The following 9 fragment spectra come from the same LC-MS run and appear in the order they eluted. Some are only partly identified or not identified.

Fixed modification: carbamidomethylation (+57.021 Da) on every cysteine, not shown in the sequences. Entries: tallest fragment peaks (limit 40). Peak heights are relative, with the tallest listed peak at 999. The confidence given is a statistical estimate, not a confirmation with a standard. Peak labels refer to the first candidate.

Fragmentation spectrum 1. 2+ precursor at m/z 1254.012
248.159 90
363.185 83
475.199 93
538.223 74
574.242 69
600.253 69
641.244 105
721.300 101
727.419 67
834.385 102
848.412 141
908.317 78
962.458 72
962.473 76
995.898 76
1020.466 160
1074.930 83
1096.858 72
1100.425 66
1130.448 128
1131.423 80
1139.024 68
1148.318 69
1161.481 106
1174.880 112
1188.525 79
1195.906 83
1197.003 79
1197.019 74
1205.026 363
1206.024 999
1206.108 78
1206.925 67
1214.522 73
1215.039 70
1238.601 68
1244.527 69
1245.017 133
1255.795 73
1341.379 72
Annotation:
y2 +TK: 248.159
y3 +D: 363.185
y8: 962.458
b8: 721.300
b9 +I: 834.385
b10 +K: 962.473
b12 +S[Phospho]D: 1244.527
b21²⁺: 1130.448
b7-H2O: 574.242
precursor-H3PO4²⁺: 1205.026
precursor-H2O²⁺: 1245.017
Proposed sequence: SVSSGSSEIKS[Phospho]DDEGDENLQDTK - medium, 75%
Precursor neutral mass: 2506.009 Da

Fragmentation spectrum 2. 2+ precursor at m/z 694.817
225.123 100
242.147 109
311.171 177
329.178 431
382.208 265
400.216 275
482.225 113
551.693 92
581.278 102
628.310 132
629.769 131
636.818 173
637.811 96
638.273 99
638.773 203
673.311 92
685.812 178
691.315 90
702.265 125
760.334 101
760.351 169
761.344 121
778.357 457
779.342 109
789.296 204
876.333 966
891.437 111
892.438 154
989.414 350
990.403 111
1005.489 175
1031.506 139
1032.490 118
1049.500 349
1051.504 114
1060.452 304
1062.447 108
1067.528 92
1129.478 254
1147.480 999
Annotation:
y6: 702.265
y7 +S: 789.296
y8 +S: 876.333
y9 +L: 989.414
y10 +A: 1060.452
y11 +S: 1147.480
y12²⁺ +Q: 638.273
b2 +LQ: 242.147
b3 +S: 329.178
b4 +A: 400.216
y7-H3PO4: 691.315
y8-H3PO4: 778.357
y9-H3PO4: 891.437
y11-H3PO4: 1049.500
y11-H2O: 1129.478
b2-NH3: 225.123
b3-H2O: 311.171
b4-H2O: 382.208
precursor-H2O²⁺: 685.812
Proposed sequence: LQSALSSSTS[Phospho]AEK - low, 55%; LQSALSSS[Phospho]TSAEK - very low, 25%; LQSALSSST[Phospho]SAEK - very low, 15%
Positional isomers that this scan does not fully resolve.
Source protein: Etoposide-induced protein 2.4 homolog (EI24, O14681); Taxon: Homo sapiens; Precursor neutral mass: 1387.619 Da

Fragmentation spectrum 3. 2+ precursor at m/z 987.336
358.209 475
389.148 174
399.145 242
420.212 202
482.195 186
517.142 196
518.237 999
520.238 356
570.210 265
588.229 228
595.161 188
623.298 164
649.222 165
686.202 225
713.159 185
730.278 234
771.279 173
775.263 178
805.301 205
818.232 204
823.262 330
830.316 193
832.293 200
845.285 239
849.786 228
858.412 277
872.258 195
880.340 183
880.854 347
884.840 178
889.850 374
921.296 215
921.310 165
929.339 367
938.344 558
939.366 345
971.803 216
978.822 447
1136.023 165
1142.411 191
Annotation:
y3 +PNK: 358.209
y4 +C: 518.237
b6: 686.202
y14-H3PO4²⁺: 830.316
b6-H3PO4: 588.229
precursor-H3PO4²⁺: 938.344
precursor-NH3²⁺: 978.822
Proposed sequence: SETSS[Phospho]NPS[Phospho]S[Phospho]PEICPNK - very low, 35%; SETS[Phospho]SNPS[Phospho]S[Phospho]PEICPNK - very low, 25%; S[Phospho]ETSSNPS[Phospho]S[Phospho]PEICPNK - very low, 10%; SET[Phospho]SSNPS[Phospho]S[Phospho]PEICPNK - very low, 10%
Positional isomers that this scan does not fully resolve.
Precursor neutral mass: 1972.657 Da

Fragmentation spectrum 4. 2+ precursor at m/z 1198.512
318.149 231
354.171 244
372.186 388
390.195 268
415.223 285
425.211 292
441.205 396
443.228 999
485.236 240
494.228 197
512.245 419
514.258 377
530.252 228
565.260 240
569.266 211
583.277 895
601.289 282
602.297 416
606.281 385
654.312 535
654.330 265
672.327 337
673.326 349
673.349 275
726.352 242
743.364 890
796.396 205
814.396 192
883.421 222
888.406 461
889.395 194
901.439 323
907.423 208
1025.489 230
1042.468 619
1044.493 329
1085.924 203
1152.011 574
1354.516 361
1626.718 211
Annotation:
y4: 390.195
y10: 888.406
y12 +PG: 1042.468
b5: 372.186
b6 +A: 443.228
b7 +S: 530.252
b8 +A: 601.289
b9 +A: 672.327
b10 +A: 743.364
b11 +A: 814.396
b12 +S: 901.439
y20-H3PO4: 1626.718
b5-H2O: 354.171
b6-H2O: 425.211
b7-H2O: 512.245
b8-H2O: 583.277
b9-H2O: 654.312
b11-H2O: 796.396
b12-H2O: 883.421
b14-H2O: 1025.489
Proposed sequence: ASAAAASAAAASAASGS[Phospho]PGPGEGSAGGEK - medium, 65%; ASAAAASAAAASAAS[Phospho]GSPGPGEGSAGGEK - very low, 20%
Positional isomers that this scan does not fully resolve.
Source protein: Transcription intermediary factor 1-beta (TRIM28, Q13263); Taxon: Homo sapiens; Precursor neutral mass: 2395.009 Da

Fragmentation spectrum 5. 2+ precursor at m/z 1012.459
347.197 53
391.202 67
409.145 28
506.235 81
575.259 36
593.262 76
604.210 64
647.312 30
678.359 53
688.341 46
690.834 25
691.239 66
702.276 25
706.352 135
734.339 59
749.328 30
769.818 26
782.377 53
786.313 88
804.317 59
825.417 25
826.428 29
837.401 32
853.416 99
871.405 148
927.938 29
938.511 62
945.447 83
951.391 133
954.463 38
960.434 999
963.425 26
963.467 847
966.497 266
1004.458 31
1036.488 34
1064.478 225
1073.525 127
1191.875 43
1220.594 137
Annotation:
y6: 647.312
y7 +S: 734.339
y9 +PE: 960.434
y10 +I: 1073.525
y11 +F: 1220.594
b5: 604.210
b6 +S: 691.239
b7 +I: 804.317
b8 +F: 951.391
b9 +I: 1064.478
y16-H3PO4²⁺: 871.405
y17-H3PO4²⁺: 927.938
b4-H3PO4: 391.202
b5-H3PO4: 506.235
b6-H3PO4: 593.262
b7-H3PO4: 706.352
b7-H2O: 786.313
b8-H3PO4: 853.416
b9-H3PO4: 966.497
a9: 1036.488
precursor-H3PO4²⁺: 963.467
Proposed sequence: ALS[Phospho]HDSIFIPESGQDATR - high, 99%
Formula: C83H131N24O33P; Explained intensity: 84%; Bonds covered: 7 of 17; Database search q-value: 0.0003; Source protein: CRACD-like protein (CRACDL, Q6NV74); Taxon: Homo sapiens; Precursor neutral mass: 2022.903 Da

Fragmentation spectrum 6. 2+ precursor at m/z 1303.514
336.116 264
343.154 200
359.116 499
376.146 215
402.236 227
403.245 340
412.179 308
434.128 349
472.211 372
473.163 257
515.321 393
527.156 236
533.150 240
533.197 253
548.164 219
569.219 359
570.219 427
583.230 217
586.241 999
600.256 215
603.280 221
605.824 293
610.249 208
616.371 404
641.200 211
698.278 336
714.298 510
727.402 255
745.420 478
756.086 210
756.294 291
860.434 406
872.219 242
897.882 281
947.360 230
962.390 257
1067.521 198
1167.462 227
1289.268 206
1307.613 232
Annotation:
y3 +LNR: 402.236
y4 +L: 515.321
y5 +T: 616.371
y6 +E: 745.420
y7 +D: 860.434
b3 +NLD: 343.154
b5 +NE: 586.241
b6 +Q: 714.298
y6-H2O: 727.402
y15-H3PO4²⁺: 897.882
b5-NH3: 569.219
DNE internal: 359.116
PDY internal: 376.146
Proposed sequence: NLDNEQPDYDMDS[Phospho]EDETLLNR - fairly high, 85%
Formula: C102H157N28O48PS; Explained intensity: 43%; Bonds covered: 8 of 20; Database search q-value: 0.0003; Source protein: Enhancer of polycomb homolog 2 (EPC2, Q52LR7); Taxon: Homo sapiens; Precursor neutral mass: 2605.013 Da

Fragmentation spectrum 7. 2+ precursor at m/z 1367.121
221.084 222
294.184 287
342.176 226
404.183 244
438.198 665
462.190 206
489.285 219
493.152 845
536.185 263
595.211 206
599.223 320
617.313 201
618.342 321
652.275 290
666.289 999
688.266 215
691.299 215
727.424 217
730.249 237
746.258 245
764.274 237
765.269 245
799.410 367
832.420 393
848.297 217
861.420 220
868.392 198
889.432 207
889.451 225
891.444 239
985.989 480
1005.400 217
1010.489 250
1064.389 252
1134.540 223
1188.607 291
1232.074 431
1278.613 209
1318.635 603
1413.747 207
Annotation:
y5: 617.313
y7 +NT: 832.420
y8 +G: 889.432
y13: 1413.747
y15²⁺ +PS: 799.410
b5: 536.185
b7 +PM: 764.274
y22-NH3²⁺: 1134.540
b5-H3PO4: 438.198
b7-H3PO4: 666.289
b7-H2O: 746.258
Proposed sequence: PSS[Phospho]PSPMPSSTPSPSLNLGNTEEAIR - very low, 35%; PSSPS[Phospho]PMPSSTPSPSLNLGNTEEAIR - very low, 35%; PS[Phospho]SPSPMPSSTPSPSLNLGNTEEAIR - very low, 10%
Positional isomers that this scan does not fully resolve.
Precursor neutral mass: 2732.227 Da

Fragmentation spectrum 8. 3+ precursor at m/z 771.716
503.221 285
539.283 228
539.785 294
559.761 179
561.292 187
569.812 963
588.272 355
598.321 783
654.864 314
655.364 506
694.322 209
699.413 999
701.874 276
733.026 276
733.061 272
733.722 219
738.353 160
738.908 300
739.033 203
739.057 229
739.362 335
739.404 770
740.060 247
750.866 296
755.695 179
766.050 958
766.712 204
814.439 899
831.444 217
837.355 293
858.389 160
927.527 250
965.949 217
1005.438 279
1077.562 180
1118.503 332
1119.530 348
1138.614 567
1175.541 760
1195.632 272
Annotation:
y7: 699.413
y8 +D: 814.439
y9 +L: 927.527
y11 +PN: 1138.614
y11²⁺: 569.812
y12 +G: 1195.632
y12²⁺: 598.321
y13²⁺ +L: 654.864
y15²⁺ +PA: 738.908
b7: 837.355
b9 +PA: 1005.438
b9²⁺: 503.221
b10 +L: 1118.503
b10²⁺: 559.761
b11 +G: 1175.541
b11²⁺: 588.272
y11-NH3²⁺: 561.292
b7-H3PO4: 739.362
b11-H3PO4: 1077.562
b11-H3PO4²⁺: 539.283
precursor-H3PO4³⁺: 739.057
precursor-NH3³⁺: 766.050
b11-H3PO4²⁺ isotope: 539.785
Proposed sequence: SISREPS[Phospho]PALGPNLDGSGLLPR - low, 45%; SIS[Phospho]REPSPALGPNLDGSGLLPR - very low, 30%; S[Phospho]ISREPSPALGPNLDGSGLLPR - very low, 10%
Positional isomers that this scan does not fully resolve.
Source protein: E3 ubiquitin-protein ligase TRIM56 (TRIM56, Q9BRZ2); Taxon: Homo sapiens; Precursor neutral mass: 2312.126 Da

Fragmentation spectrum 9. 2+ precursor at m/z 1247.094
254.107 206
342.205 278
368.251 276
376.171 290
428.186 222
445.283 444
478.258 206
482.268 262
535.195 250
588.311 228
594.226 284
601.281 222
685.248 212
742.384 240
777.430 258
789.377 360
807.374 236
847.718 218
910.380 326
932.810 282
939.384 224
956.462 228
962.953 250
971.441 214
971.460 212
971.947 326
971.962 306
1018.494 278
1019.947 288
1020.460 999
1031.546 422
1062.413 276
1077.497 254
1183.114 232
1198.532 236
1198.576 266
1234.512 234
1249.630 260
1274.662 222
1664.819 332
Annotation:
y10: 1031.546
y11 +S[Phospho]: 1198.532
y20²⁺: 971.441
y21²⁺ +P: 1019.947
b3 +DLI: 342.205
y20²⁺ isotope: 971.947
Proposed sequence: DLILPN[Deamidated]GGTPAGTSS[Phospho]PASSSSLLNR - low, 55%
Precursor neutral mass: 2492.173 Da

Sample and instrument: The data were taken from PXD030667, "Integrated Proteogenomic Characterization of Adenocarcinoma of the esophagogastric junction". The origin of the sample is Homo sapiens. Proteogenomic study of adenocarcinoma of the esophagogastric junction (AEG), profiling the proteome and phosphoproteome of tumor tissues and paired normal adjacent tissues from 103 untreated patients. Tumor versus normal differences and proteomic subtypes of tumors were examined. The proteins were cleaved with trypsin. Spectra from autoflex.